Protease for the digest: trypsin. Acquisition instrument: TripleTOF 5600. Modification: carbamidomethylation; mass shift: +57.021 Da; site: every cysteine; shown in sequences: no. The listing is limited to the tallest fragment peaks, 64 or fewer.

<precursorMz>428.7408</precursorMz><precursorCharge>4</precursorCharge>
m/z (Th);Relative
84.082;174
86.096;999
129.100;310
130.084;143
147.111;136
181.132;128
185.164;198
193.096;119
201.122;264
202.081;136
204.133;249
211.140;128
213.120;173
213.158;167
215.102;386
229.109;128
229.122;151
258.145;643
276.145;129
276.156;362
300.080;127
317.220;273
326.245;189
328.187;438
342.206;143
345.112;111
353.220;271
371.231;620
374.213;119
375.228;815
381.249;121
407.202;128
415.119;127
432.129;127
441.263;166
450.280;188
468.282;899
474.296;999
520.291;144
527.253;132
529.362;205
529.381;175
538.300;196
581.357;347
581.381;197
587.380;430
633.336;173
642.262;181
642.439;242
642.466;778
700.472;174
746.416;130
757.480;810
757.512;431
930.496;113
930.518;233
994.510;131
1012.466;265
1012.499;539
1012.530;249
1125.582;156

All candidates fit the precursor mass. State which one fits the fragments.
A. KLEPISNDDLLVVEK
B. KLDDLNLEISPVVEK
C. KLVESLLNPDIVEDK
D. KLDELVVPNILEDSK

A (KLEPISNDDLLVVEK). b and y ions matched in the spectrum: 11 for A, 4 for B, 1 for C and 1 for D.

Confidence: confident
What each peak is: 147.111 [y(1)] | 276.156 [y(2)] | 375.228 [y(3)] | 474.296 [y(4)] | 587.380 [y(5)] | 700.472 [y(6)] | 930.518 [y(8)] | 371.231 [b(3)] | 468.282 [b(4)] | 1012.499 [b(9)] | 1125.582 [b(10)] | 130.084 [y(1)-NH3] | 258.145 [y(2)-H2O] | 353.220 [b(3)-H2O] | 185.164 [int LV-CO] | 213.158 [int LV] | 326.245 [int LLV] | 328.187 [int VVE] | 342.206 [int DLL] | 84.082 [immonium K-NH3] | 86.096 [immonium L/I]